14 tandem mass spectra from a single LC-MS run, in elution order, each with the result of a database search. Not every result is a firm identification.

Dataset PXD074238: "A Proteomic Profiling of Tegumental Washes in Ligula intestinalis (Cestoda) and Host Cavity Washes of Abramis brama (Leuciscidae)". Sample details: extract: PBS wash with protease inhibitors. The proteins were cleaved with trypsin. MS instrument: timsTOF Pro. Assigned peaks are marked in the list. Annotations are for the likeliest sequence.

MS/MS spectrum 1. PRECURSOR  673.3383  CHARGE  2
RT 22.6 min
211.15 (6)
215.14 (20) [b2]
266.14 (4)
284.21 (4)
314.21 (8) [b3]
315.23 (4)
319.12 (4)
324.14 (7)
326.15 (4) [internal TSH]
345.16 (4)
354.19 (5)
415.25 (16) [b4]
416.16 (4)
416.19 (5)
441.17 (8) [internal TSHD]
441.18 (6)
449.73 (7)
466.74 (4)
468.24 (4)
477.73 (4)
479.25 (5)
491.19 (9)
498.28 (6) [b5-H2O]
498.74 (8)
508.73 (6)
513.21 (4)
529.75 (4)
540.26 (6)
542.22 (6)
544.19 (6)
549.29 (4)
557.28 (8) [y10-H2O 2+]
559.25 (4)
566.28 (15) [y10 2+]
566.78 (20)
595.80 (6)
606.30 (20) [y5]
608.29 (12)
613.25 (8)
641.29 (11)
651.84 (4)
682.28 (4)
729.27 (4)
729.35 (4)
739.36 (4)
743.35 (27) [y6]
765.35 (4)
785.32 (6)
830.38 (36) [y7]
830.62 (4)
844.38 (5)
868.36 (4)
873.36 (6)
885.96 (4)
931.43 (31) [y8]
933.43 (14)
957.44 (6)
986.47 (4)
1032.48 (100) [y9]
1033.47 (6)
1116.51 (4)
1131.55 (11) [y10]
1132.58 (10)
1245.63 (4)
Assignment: TLVTTSHDAC[Carbamidomethyl]IK (99%)

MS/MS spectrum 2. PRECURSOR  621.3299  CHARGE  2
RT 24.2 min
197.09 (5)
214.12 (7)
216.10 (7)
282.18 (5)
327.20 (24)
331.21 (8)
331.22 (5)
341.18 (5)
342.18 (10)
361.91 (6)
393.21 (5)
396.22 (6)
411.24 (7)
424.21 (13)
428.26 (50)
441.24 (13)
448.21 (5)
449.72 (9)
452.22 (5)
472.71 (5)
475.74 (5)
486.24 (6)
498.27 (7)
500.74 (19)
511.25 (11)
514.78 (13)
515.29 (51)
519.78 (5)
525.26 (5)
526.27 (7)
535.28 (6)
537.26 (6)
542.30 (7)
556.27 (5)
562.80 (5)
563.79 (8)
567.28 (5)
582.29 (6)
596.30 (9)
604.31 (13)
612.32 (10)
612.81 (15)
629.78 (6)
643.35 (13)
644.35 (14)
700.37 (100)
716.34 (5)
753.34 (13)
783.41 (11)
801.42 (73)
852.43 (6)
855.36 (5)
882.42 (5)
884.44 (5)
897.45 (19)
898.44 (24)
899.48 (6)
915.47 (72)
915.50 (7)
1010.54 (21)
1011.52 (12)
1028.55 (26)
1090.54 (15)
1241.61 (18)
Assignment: unidentified

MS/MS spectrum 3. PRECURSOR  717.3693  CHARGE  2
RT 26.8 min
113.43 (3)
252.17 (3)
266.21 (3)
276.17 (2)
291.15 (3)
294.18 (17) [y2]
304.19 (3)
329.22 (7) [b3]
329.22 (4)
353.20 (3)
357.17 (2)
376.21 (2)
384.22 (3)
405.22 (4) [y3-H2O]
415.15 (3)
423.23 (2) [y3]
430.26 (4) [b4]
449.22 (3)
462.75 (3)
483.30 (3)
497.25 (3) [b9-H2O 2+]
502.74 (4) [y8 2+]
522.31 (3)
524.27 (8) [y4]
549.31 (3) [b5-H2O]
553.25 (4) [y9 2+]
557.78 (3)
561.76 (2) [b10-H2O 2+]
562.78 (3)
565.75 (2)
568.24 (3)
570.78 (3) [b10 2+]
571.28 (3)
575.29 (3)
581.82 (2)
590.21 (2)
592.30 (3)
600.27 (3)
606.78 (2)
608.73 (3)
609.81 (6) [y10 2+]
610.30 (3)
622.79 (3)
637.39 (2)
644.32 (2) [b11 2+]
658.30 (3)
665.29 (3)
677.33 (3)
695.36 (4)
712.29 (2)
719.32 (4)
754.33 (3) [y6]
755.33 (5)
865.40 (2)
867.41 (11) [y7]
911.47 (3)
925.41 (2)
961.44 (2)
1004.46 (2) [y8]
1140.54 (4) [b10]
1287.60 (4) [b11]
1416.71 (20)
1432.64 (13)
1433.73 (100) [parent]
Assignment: KSLTHLDDTEFK (99%)

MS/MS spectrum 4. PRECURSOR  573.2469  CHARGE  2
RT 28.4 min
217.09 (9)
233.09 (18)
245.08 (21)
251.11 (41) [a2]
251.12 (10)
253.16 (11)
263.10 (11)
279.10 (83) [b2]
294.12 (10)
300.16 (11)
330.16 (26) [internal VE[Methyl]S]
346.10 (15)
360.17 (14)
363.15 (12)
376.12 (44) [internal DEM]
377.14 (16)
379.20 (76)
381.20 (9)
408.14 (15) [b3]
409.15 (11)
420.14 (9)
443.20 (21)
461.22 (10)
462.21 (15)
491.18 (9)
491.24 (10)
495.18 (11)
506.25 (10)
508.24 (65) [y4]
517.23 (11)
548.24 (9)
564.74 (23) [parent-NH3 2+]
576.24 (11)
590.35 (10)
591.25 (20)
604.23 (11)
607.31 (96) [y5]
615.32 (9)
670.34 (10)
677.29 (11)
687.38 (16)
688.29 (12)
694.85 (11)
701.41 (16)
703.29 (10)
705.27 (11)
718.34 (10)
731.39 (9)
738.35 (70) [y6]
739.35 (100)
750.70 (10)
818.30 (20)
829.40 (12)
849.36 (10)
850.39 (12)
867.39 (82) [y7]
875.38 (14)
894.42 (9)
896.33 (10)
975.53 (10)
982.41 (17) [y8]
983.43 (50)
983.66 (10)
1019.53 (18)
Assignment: YDEMVE[Methyl]SMK (45%) / YDEMVESMK[Methyl] (20%)
The fragments leave the site open.

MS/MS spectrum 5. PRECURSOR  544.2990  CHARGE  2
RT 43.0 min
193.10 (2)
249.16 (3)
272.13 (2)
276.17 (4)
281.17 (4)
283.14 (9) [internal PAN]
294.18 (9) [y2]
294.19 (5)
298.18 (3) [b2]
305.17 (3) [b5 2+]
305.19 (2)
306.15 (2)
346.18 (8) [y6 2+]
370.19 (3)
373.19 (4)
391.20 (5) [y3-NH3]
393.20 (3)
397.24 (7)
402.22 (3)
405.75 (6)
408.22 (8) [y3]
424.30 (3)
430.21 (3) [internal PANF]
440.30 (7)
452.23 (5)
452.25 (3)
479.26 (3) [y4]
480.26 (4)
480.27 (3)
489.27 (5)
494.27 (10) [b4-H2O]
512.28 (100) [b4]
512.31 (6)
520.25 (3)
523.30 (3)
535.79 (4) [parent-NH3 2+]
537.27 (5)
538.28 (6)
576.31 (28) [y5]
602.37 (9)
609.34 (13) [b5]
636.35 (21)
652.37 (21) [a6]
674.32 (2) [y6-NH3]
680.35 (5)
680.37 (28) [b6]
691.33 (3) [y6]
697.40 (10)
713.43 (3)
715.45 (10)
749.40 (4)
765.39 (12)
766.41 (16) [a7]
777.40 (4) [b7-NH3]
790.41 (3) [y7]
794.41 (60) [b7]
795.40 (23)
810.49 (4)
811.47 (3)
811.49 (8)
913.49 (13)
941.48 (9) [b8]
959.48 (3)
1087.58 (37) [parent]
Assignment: [Formyl]-LRVDPANFK (85%)

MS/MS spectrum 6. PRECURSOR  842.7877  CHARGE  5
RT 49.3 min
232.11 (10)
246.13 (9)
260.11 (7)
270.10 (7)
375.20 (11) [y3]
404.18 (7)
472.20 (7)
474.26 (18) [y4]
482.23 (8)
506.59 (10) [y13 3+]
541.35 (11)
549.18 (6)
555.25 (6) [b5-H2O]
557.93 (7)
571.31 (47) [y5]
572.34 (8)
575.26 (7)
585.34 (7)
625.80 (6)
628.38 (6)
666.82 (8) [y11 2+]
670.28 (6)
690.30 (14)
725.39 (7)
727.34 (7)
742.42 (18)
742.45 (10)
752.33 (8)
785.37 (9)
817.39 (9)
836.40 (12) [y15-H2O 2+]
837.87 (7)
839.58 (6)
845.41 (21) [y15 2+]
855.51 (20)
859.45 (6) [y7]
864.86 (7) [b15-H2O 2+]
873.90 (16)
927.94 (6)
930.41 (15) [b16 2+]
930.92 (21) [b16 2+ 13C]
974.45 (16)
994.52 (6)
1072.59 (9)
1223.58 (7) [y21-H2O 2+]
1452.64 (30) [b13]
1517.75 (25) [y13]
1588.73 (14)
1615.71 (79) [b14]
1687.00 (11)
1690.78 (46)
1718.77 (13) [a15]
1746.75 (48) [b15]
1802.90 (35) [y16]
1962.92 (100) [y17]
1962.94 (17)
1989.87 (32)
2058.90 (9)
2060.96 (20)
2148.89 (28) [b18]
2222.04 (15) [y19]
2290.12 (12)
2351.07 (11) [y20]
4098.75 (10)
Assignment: IGDTWTRPHDTGDYMLEC[Carbamidomethyl]VC[Carbamidomethyl]LGN[Deamidated]GKGEWTC[Carbamidomethyl]KPVAER (90%)

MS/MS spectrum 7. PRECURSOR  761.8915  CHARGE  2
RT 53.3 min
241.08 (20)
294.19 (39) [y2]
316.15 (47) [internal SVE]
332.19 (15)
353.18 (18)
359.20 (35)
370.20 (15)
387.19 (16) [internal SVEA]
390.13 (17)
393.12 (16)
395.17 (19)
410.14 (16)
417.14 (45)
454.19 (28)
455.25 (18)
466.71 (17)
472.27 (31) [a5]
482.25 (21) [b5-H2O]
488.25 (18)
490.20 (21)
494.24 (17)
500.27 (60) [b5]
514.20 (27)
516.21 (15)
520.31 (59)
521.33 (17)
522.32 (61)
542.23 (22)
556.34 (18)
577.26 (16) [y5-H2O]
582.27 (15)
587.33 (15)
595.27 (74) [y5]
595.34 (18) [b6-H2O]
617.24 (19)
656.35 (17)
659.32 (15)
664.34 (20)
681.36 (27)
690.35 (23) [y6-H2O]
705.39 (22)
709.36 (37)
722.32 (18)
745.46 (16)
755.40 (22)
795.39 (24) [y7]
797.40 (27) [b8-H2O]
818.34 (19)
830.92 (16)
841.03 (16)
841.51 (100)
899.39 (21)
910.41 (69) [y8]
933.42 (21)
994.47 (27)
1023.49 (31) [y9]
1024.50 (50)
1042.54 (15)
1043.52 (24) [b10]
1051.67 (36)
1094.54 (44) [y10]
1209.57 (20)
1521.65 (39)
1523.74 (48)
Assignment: LSVEALS[Formyl]SLDGEFK (85%)

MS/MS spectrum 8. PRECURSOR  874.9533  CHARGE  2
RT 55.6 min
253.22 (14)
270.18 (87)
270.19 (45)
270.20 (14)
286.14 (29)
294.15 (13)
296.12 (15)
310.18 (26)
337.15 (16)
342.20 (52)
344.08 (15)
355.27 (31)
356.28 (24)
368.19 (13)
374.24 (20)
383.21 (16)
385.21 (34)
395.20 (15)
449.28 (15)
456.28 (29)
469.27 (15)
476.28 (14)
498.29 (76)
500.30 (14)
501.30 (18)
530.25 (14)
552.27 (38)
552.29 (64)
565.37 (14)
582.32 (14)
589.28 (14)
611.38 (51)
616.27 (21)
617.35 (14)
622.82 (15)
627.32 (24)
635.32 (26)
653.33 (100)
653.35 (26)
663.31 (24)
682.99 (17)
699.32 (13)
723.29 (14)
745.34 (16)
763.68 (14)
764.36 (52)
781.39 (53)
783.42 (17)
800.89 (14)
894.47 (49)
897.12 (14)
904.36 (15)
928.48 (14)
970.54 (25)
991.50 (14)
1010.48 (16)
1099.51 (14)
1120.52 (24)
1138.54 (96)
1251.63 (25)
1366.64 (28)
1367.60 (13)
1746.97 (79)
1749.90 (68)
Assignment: none found

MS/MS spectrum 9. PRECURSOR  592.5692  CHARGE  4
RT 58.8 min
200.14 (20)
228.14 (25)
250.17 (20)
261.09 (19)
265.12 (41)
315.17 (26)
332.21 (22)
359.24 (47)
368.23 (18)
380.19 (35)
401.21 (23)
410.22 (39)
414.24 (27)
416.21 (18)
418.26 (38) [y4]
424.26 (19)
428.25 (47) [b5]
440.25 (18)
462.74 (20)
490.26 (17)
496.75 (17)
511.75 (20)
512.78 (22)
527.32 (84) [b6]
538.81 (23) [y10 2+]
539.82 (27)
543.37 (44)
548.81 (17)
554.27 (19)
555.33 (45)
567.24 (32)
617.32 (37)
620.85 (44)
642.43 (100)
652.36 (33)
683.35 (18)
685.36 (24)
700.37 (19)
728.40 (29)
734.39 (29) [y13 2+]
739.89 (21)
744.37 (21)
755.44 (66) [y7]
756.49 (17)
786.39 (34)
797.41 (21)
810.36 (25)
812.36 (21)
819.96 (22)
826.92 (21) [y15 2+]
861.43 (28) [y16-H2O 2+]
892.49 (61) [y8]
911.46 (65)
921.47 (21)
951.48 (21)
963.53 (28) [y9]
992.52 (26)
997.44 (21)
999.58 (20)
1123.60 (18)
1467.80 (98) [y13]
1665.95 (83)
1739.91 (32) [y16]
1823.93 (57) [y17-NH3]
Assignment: ISVAGVTSANVEYLAHAIH[Oxidation]AVTK (15%) / ISVAGVTSANVEYLAH[Oxidation]AIHAVTK (10%)
The fragments leave the site open.

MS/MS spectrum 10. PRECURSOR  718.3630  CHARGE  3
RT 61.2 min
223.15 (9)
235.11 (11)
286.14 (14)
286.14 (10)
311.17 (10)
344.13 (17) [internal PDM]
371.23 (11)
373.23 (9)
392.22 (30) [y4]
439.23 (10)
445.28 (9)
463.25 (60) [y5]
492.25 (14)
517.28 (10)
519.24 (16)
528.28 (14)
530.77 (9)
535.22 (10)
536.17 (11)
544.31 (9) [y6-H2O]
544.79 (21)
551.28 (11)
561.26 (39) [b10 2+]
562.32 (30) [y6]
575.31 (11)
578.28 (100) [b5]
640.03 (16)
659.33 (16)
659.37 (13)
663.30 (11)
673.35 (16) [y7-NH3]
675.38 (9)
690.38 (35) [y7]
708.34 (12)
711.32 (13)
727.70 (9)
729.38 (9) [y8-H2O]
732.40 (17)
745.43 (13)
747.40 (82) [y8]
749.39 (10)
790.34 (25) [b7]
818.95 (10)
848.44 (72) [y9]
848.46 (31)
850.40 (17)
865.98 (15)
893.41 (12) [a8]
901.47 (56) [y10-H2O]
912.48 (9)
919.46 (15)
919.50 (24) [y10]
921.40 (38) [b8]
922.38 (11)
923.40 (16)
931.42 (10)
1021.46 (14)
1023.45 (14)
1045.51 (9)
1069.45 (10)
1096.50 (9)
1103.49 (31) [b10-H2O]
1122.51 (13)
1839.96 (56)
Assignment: C[Pyro-carbamidomethyl]LAIHPDMVTIATGQVAGTSK (70%)

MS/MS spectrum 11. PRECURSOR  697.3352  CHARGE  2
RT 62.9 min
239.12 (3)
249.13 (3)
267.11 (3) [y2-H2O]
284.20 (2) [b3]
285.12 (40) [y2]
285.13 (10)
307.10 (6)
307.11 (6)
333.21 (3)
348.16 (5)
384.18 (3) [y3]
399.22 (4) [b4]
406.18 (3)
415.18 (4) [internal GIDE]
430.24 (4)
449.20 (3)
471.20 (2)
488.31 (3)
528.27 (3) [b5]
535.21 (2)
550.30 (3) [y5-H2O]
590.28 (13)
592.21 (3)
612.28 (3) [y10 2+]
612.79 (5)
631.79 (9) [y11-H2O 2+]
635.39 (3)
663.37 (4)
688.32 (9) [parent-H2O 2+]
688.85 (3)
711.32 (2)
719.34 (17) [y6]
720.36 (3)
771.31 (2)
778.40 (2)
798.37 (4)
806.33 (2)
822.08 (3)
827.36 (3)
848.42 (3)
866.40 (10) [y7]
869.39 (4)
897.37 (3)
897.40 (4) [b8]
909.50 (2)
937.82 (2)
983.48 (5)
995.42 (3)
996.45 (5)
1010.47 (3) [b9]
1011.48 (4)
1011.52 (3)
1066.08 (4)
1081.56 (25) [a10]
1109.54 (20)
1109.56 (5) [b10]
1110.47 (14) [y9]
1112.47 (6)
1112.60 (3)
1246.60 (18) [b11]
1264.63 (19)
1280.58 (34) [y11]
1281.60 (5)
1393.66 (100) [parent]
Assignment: IGIDEFEALVHE and a sodium ion in place of a proton (+21.982 Da), position not fixed by the fragments (90%)

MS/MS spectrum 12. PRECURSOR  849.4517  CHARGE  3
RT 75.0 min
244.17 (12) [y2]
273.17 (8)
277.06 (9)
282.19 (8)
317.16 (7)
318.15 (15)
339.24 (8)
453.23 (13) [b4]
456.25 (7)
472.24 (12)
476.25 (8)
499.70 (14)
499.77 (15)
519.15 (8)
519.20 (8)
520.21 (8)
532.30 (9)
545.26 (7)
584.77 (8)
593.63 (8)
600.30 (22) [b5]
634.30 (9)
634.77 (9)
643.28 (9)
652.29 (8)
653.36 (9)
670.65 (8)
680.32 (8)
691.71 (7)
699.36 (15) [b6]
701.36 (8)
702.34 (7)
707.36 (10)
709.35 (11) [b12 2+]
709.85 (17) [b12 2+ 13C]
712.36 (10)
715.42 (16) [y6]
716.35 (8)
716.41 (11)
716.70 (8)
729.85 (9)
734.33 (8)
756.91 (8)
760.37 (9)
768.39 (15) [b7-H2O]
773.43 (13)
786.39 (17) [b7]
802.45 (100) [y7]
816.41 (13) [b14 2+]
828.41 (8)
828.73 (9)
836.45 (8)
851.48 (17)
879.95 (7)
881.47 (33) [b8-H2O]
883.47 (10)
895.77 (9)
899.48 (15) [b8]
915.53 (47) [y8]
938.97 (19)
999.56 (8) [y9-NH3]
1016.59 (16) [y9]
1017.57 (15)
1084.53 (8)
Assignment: MAHLFVSLPQ[Deamidated]YEITISPFNLPK (60%) / MAHLFVSLPQYEITISPFNLPK with an M+1 precursor (30%)
Deamidation and a 13C precursor both add about 1 Da.

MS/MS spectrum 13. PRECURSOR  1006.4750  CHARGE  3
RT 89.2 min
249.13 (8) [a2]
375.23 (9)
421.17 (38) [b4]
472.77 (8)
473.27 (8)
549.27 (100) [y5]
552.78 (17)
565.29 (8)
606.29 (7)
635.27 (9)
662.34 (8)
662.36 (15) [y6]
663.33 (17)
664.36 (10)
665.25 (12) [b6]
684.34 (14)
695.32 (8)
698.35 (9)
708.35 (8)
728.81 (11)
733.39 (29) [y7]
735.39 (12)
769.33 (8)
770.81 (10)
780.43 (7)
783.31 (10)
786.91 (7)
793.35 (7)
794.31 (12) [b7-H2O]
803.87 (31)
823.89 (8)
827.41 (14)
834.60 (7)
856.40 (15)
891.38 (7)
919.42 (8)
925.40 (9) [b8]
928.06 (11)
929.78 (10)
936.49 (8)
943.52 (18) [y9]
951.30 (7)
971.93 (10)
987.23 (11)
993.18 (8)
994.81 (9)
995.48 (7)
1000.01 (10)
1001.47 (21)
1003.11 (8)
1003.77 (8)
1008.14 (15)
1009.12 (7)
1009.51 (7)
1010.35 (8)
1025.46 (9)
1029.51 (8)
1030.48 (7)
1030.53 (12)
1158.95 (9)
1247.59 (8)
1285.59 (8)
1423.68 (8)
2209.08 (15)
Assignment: FESGDEFLVSVLAAMGEEC[Carbamidomethyl]PIAIKPMSS with an M+3 precursor (90%)

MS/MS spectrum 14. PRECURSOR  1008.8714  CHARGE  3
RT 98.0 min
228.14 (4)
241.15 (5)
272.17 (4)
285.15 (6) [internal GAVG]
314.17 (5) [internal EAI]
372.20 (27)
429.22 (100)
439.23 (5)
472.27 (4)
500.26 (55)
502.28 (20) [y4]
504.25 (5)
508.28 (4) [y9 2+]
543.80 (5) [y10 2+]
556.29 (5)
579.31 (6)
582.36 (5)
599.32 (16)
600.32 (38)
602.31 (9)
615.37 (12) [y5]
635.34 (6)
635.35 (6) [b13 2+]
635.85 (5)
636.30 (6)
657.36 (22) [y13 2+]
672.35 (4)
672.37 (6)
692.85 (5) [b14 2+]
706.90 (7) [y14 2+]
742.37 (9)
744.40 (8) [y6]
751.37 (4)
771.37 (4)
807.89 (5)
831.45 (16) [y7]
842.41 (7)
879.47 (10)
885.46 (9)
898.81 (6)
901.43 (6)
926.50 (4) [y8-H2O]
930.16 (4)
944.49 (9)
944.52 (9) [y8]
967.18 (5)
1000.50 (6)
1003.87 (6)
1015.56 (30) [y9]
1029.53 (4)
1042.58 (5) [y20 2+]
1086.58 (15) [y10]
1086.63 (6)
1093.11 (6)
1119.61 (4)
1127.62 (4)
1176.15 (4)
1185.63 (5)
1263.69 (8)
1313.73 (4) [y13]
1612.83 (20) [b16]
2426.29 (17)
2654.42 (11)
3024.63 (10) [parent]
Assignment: T[Dehydrated]IM[Oxidation]GAVGEAISKIDDLVGGLAALSELHAFK (20%) / TIM[Oxidation]GAVGE[Dehydrated]AISKIDDLVGGLAALSELHAFK (10%)
The fragments leave the site open.